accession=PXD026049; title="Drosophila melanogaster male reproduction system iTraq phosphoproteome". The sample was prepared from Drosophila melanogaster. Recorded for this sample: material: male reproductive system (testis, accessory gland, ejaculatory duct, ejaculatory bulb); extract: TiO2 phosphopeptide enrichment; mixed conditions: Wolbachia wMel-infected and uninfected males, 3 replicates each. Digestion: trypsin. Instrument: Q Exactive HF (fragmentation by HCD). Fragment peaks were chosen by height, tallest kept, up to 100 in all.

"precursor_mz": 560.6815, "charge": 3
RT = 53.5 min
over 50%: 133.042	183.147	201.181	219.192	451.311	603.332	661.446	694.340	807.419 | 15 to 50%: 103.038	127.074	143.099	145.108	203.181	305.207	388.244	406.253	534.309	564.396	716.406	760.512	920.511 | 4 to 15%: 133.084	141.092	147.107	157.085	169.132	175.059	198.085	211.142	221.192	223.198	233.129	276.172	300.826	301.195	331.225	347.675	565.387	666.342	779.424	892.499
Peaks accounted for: 133.042 = Imm-C(cam), 183.147 = internal PL-28, 211.142 = internal PL, 305.207 = whole tag, 331.225 = y(3)^2+, 406.253 = b(1), 451.311 = y(1), 534.309 = b(2), 564.396 = y(2), 661.446 = y(3), 666.342 = a(3), 694.340 = b(3), 760.512 = y(4), 779.424 = a(4), 807.419 = b(4), 920.511 = b(5)
Peptide call: (itraq8)-TQC(cam)LIVPLK(itraq8)
Certainty: secure, 99%
Runners-up: -
Theoretical neutral mass: 1679.0265 Da
Precursor error: -2.3 ppm
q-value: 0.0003
Protein: Accessory gland protein Acp53Ea (Acp53Ea, O46199)
Protein positions: 91-99
Species: Drosophila melanogaster
Measured neutral mass: 1679.023 Da
Order taken from the database: none